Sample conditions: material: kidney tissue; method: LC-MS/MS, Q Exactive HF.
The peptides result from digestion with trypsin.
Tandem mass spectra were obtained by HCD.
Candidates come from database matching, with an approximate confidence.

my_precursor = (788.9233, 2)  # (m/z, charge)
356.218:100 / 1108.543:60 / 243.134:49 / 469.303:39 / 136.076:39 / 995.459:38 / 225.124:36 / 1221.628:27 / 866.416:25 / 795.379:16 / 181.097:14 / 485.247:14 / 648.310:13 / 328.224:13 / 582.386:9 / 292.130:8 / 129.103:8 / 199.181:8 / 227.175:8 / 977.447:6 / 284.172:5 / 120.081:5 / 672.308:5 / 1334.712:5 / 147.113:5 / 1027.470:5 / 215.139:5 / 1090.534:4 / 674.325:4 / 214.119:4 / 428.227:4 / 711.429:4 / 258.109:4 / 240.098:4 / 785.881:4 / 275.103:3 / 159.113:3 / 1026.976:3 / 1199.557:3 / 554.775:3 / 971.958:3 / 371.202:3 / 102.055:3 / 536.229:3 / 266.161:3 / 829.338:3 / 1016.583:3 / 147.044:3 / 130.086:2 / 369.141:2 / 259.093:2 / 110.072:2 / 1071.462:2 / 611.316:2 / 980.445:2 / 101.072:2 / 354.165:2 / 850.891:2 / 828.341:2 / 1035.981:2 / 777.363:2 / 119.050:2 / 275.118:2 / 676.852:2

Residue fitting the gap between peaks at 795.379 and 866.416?
Here the gap is 71.037, a match for alanine (A) with its residue mass of 71.037.

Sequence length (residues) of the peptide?
It contains 14 residues.

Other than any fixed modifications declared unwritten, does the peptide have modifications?
Yes. To report: acetylation on the N-terminus.

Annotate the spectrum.
y1 +K	147.113
y2 +H	284.172
y3 +S	371.202
y4 +G	428.227
y5 +G	485.247
y6 +Y	648.310
y7 +F	795.379
y8 +A	866.416
y9 +E	995.459
y10 +I	1108.543
y10^2	554.775
y11 +I	1221.628
y11^2	611.316
y12 +L	1334.712
b2 +[Acetyl]-SI	243.134
b3 +L	356.218
b4 +I	469.303
b5 +I	582.386
b6 +E	711.429
y1-H2O	129.103
y1-NH3	130.086
y2-H2O	266.161
y7-H2O	777.363
y9-H2O	977.447
y10-H2O	1090.534
b2-H2O	225.124
a1	102.055
a2	215.139
a3	328.224
int. IL-CO	199.181
int. IL	227.175
imm H	110.072
imm F	120.081
imm Y	136.076

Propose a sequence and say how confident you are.
* [Acetyl]-SILIIEAFYGGSHK - 0.99

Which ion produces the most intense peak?
The peak at m/z 356.218 is b3: the first 3 residues (SIL), charge 1+.